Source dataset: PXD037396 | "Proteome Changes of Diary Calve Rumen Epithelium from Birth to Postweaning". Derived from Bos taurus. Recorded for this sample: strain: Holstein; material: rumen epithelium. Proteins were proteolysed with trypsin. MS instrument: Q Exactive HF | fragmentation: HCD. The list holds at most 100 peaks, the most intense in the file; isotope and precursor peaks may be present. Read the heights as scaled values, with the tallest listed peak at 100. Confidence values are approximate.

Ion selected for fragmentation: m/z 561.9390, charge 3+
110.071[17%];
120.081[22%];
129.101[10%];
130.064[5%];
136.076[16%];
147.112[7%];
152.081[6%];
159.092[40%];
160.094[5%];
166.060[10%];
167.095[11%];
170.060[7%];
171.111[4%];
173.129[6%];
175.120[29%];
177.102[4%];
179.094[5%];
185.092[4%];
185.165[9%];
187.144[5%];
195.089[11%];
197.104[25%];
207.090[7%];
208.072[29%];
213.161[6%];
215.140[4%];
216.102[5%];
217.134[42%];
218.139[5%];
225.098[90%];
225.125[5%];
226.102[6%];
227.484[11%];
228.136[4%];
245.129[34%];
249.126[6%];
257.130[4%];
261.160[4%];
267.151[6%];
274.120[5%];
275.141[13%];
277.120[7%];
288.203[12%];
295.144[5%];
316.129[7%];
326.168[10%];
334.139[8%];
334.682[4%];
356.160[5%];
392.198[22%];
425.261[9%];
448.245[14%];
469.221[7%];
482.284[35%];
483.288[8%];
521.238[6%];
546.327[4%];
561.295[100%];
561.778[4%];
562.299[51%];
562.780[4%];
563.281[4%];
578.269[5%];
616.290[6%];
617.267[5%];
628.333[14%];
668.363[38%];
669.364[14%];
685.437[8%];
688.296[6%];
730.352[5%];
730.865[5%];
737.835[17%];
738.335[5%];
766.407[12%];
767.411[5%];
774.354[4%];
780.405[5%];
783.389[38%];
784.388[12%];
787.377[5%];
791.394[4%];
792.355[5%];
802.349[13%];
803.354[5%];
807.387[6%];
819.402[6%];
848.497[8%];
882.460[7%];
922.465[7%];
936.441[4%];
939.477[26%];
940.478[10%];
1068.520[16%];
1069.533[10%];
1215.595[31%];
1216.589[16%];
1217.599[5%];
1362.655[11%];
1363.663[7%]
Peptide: SHPFFEGVDWGHIR
Certainty: 99%
PTMs: none | Molecular formula: C79H106N22O20 | Matched intensity: 60% | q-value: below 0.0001 | Measured neutral mass: 1682.795 Da | Residues the ladder does not order: S1-H2
Interpreted peaks:
mz,ion
110.071,imm(H)
120.081,imm(F)
159.092,imm(W)
160.094,imm(W) isotope
167.095,int GH-CO
175.120,y1
195.089,int GH
197.104,a2
207.090,b2-H2O
217.134,int PF-CO
218.139,int PF-CO isotope
225.098,b2
226.102,b2 isotope
245.129,int PF
249.126,int FE-CO
267.151,int FF-CO
277.120,int FE
288.203,y2
295.144,int FF
316.129,int FEG-H2O
326.168,y5-NH3(2+)
334.139,int FEG
334.682,y5(2+)
392.198,y6(2+)
425.261,y3
469.221,b4
482.284,y4
483.288,y4 isotope
521.238,int PFFE
616.290,b5
668.363,y5
669.364,y5 isotope
730.352,y12(2+)
774.354,a7
783.389,y6
784.388,y6 isotope
802.349,b7
803.354,b7 isotope
882.460,y7
922.465,y8-NH3
939.477,y8
940.478,y8 isotope
1068.520,y9
1215.595,y10
1216.589,y10 isotope
1217.599,y10 2nd isotope
1362.655,y11
1363.663,y11 isotope